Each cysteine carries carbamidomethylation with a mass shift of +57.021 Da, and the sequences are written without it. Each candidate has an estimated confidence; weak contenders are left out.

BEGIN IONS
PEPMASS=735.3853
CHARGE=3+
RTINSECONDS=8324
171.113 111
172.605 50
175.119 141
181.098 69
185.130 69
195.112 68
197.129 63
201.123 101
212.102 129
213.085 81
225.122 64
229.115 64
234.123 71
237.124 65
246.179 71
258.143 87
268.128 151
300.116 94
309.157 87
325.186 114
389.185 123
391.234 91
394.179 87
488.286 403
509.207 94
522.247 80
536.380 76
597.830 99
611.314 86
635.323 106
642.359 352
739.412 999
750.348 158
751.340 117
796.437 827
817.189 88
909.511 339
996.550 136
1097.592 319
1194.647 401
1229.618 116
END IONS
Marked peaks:
391.234  y(3)
488.286  y(4)
642.359  y(6)
739.412  y(7)
796.437  y(8)
909.511  y(9)
996.550  y(10)
1097.592  y(11)
1194.647  y(12)
597.830  y(12)^2
389.185  b(3)
635.323  b(5)
750.348  b(6)
225.122  b(2)-NH3
325.186  b(3)-CH4SO
171.113  LG internal
195.112  PP internal
201.123  SL internal
258.143  SLG internal
309.157  GPPG internal
394.179  M(ox)FV internal
509.207  M(ox)FVD internal
Best candidate: IQM(ox)FVDIFPTSLGPPGPPFK
Confidence: 99%
Error: -2.1 ppm
Explained intensity: 75%
Backbone bonds with an ion: 12 of 19
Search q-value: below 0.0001
Protein's organism: Mytilus edulis
Neutral mass: 2203.134 Da
Residues whose order the peaks leave open: I1-M3, F4-V5, I7-F8, P15-G16, P18-K20

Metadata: The biological material was derived from Mytilus edulis. The sample: material: digestive gland mitochondria; extract: phosphoprotein enrichment; treatment: normoxic control. Proteins were digested with trypsin. Instrument for these spectra: Q Exactive.